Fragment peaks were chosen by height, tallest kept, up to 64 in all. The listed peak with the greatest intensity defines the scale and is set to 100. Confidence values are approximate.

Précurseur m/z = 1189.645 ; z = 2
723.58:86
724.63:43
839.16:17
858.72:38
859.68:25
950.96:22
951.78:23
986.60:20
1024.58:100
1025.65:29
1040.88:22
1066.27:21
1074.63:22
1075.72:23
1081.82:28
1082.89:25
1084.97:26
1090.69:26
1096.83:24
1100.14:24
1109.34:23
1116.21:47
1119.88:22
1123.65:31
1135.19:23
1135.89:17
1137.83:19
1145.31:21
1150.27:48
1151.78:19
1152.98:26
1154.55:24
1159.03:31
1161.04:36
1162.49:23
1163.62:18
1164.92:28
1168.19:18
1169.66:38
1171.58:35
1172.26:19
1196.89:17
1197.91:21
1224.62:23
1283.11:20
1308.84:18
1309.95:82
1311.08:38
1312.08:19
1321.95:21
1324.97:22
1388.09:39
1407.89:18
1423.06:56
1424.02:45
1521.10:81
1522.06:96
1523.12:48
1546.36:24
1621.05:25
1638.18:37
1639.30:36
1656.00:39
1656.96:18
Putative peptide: ETTPQNSVVIIDMNLPLQPLR
Estimated probability: 90%
Mods: none
Theoretical neutral mass: 2377.2675 Da
Backbone bonds with an ion: 7 of 20
Order not fixed by the main ion series: E1-S7, M13-L15, P16-R21
Ion assignments:
- 723.58: y6
- 724.63: y6 13C
- 1081.82: y9
- 1196.89: y10
- 1309.95: y11
- 1311.08: y11 13C
- 1423.06: y12
- 1424.02: y12 13C
- 1522.06: y13
- 1523.12: y13 13C
- 1621.05: y14
- 1656.00: b15
- 1656.96: b15 13C

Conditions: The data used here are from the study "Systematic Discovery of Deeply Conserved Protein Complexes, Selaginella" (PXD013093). The analysed material came from Selaginella moellendorffii. The sample: run type: fraction series; material: green tissue; extract: native protein extract, size exclusion chromatography; fraction: SEC fraction 06. The peptides result from digestion with trypsin. Analysis was carried out on Orbitrap Fusion Lumos. Fragment m/z values are accurate only to about 0.5.